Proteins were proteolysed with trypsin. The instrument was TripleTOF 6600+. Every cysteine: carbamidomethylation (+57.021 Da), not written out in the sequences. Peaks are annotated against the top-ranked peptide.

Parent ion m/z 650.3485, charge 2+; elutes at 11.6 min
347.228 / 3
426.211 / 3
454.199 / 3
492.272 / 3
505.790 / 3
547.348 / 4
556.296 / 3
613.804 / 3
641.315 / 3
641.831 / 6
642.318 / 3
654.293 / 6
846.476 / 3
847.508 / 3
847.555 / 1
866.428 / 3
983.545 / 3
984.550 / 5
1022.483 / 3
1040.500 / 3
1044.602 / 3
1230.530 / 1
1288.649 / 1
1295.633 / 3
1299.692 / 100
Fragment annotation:
347.228 y3
454.199 b4
492.272 y9 2+
547.348 y5
556.296 y10 2+
641.831 precursor-NH3 2+
654.293 b6
846.476 y8
866.428 b8
983.545 y9
1022.483 b10-H2O
1040.500 b10
Top candidate: STQHAEVLSSLK (secure)
Formula: C55H94N16O20
Calculated monoisotopic mass: 1298.6830 Da
Intensity explained: 25%
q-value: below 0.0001